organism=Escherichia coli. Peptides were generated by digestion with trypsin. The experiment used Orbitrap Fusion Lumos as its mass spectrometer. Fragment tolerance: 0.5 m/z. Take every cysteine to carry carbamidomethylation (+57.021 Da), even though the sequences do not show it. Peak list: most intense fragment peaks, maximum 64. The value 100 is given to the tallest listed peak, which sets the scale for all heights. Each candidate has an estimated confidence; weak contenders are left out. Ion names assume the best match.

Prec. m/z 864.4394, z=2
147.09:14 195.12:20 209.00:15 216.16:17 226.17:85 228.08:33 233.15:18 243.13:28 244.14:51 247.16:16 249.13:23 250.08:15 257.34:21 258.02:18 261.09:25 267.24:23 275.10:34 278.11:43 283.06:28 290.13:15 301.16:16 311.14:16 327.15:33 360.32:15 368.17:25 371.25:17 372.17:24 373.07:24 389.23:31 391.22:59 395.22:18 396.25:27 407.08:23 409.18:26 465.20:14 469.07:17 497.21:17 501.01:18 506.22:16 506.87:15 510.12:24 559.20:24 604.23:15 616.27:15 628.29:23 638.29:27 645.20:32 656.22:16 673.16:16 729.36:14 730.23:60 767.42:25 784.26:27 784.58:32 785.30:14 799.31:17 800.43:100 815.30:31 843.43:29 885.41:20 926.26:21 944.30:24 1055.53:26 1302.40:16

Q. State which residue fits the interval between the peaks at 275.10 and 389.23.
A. The spacing comes out at 114.13. That corresponds to asparagine (N), residue mass 114.04.

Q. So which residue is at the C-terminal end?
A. Lysine (K).

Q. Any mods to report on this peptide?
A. No, there is none to report.

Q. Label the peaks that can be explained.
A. 147.09 -> y1; 261.09 -> b2-NH3; 275.10 -> y2; 278.11 -> b2; 371.25 -> y3-H2O; 372.17 -> y3-NH3; 389.23 -> y3; 407.08 -> b3; 559.20 -> y5; 645.20 -> a5; 656.22 -> b5-NH3; 673.16 -> b5; 730.23 -> b6; 767.42 -> y7-NH3; 784.58 -> y7; 843.43 -> b7; 885.41 -> y8; 926.26 -> b8-H2O; 944.30 -> b8; 1055.53 -> y10

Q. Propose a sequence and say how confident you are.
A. YNEEHGITPQGLNKK
How sure: 99%
Lower-ranked matches: n/a

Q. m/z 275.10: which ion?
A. You are looking at y2 at m/z 275.10, which corresponds to the last 2 residues (KK), charge 1+.

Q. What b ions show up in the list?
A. b2, b3, b5, b6, b7 and b8.

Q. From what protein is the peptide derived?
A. UvrABC system protein B (uvrB, P0A8F9), residues 578 to 592.

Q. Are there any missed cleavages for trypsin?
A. 1 in total, after K14.